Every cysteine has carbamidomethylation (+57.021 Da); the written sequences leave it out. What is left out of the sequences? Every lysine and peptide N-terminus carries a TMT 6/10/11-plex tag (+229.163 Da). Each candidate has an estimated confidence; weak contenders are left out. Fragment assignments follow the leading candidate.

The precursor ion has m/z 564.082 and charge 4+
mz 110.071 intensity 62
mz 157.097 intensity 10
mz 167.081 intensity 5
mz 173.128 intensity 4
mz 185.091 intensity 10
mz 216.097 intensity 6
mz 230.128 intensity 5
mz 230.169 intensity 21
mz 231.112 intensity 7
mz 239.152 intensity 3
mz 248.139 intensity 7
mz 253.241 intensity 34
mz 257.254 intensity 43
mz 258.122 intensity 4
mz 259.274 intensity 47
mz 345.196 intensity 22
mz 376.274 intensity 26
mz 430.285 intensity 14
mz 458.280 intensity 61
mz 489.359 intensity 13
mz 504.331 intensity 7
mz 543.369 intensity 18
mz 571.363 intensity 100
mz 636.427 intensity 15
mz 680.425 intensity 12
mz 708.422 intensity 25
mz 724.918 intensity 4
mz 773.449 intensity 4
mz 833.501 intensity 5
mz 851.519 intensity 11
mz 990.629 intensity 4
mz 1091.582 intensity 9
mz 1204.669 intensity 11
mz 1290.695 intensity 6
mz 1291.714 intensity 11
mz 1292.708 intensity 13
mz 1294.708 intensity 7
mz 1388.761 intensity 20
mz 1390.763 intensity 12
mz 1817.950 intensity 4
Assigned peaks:
376.274  y1
504.331  y2
990.629  y4
724.918  y8^2+
773.449  y9^2+
345.196  b1
458.280  b2
571.363  b3
708.422  b4
430.285  a2
543.369  a3
680.425  a4
157.097  internal PS-CO
167.081  internal PS-H2O
185.091  internal PS
110.071  imm H
230.169  whole tag
Hits: {"DLLHPSLEEEKQK": "99%"}
Modified residues: only the fixed ones | Calculated monoisotopic mass: 2252.2985 Da | Intensity explained: 58% | Cleavages seen: 8 of 12 | Protein match: 40S ribosomal protein S27 (MGAL_10B026929, A0A8B6CVW2) | Taxon: Mytilus galloprovincialis | Precursor neutral mass: 2252.299 Da | Residues the ladder does not order: S6-E9, E10-K11

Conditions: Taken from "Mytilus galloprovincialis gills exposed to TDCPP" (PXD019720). The sample was taken from Mytilus galloprovincialis. Sample details: run type: fraction series; material: gills; mixed conditions: control, solvent control (acetone) and TDCPP 10 µg/L at 7 and 28 days; extract: high pH reversed-phase peptide fraction; fraction: fraction 5. enzyme=trypsin. Instrument: LTQ Orbitrap Elite.